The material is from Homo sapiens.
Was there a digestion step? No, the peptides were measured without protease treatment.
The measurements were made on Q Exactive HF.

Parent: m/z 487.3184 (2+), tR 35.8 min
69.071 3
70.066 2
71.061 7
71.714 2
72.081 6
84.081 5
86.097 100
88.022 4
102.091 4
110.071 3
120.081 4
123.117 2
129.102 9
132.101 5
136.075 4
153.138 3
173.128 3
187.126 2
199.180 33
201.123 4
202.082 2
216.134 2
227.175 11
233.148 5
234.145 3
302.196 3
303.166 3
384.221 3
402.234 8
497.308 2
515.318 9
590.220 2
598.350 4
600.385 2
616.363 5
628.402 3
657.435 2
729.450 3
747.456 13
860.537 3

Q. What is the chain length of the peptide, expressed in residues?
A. The peptide is 9 residues long.

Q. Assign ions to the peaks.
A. 72.08 -> imm. V, 84.08 -> imm. K-NH3, 86.10 -> imm. L/I, 132.10 -> y1, 173.13 -> int(LS-CO), 199.18 -> a2, 201.12 -> int(LS), 216.13 -> int(SK), 227.18 -> b2, 233.15 -> y2, 303.17 -> int(SSK), 402.23 -> int(SSKV), 628.40 -> b6, 729.45 -> y7-H2O, 747.46 -> y7, 860.54 -> y8

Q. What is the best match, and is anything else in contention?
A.
#1 ILSSKVLTI - 0.98

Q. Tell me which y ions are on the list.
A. y1, y2, y7 and y8.

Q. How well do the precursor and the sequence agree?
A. Taking 487.3182 as the calculated m/z, the error equals +0.3 ppm.

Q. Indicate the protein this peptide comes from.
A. Protein mono-ADP-ribosyltransferase PARP16 (PARP16, Q8N5Y8), residues 89 to 97.